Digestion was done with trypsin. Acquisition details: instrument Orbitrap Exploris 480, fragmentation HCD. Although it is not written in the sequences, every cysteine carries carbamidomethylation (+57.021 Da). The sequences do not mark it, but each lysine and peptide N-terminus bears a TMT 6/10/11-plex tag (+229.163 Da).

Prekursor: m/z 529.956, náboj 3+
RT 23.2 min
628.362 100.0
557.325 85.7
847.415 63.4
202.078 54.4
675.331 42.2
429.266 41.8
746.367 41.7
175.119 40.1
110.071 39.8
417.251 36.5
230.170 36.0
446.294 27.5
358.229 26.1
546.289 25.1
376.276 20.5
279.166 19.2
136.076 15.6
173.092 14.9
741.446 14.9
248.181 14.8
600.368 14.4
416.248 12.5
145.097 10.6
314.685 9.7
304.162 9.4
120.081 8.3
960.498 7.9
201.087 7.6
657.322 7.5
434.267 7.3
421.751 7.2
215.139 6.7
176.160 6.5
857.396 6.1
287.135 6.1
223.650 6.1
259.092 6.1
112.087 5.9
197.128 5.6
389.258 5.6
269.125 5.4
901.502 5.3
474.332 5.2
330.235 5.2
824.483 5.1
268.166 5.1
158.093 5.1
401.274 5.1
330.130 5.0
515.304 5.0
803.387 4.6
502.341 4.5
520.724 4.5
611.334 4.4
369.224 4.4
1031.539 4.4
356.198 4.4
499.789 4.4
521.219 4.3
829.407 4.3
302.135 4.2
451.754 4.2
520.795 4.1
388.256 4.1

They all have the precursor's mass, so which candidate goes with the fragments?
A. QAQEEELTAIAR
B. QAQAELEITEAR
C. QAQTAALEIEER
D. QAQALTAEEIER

Option D.

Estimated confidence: 0.99
Labelled peaks:
imm R-NH3 112.087
int(TA-CO) 145.097
y_1-NH3 158.093
int(TA) 173.092
y_1 175.119
int(LT-H2O) 197.128
int(AE) 201.087
int(LT) 215.139
tag ion 230.170
int(EE) 259.092
y_2-NH3 287.135
int(TAE) 302.135
y_2 304.162
int(AEE) 330.130
a_1 330.235
b_1 358.229
a_2 401.274
b_2 429.266
y_4 546.289
b_3 557.325
a_4 600.368
b_4-NH3 611.334
b_4 628.362
y_5-H2O 657.322
y_5 675.331
b_5 741.446
y_6 746.367
b_6-H2O 824.483
y_7-H2O 829.407
y_7 847.415
y_8 960.498
y_9 1031.539